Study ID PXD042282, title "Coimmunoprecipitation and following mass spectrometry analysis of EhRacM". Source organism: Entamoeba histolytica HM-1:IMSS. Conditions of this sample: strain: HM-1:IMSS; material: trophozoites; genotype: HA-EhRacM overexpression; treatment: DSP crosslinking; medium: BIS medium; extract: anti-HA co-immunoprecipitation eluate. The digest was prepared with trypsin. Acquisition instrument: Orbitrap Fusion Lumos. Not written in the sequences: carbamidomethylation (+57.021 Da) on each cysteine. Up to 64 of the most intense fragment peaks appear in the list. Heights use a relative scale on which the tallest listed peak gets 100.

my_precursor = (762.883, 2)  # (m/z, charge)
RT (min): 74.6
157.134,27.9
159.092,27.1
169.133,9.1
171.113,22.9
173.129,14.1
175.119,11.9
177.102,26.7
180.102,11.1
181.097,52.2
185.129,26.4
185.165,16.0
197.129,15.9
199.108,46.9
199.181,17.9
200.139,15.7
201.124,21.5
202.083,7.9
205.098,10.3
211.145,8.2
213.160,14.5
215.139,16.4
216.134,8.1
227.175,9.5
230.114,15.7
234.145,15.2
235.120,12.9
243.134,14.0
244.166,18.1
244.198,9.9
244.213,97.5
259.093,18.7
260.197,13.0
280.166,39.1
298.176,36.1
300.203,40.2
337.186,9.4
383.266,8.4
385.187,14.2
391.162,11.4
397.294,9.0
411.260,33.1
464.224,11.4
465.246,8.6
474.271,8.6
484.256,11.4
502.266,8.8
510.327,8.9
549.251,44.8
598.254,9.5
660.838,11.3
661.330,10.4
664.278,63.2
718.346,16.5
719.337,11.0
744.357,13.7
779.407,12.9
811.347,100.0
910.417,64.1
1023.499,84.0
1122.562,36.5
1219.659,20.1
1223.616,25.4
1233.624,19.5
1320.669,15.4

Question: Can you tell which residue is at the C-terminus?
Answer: Lysine (K).

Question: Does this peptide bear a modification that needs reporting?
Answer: Yes, specifically deamidation on N9.

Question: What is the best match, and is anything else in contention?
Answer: GFPTVLVFN(deam)GEESK
How sure: near certain

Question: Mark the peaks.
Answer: {"y2+": 234.145, "y5+": 549.251, "y6+": 664.278, "y7+": 811.347, "y8+": 910.417, "y9+": 1023.499, "y10+": 1122.562, "y11+": 1223.616, "y12+": 1320.669, "y12++": 660.838, "b2+": 205.098, "b5+": 502.266, "y2-H2O+": 216.134, "b4-H2O+": 385.187, "b5-H2O+": 484.256, "a2+": 177.102, "a5+": 474.271, "internal-PTV-H2O": 280.166, "internal-PTV": 298.176, "internal-PTVL": 411.260, "internal-PTVLV": 510.327}

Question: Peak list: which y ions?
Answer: y2, y5, y6, y7, y8, y9, y10, y11 and y12.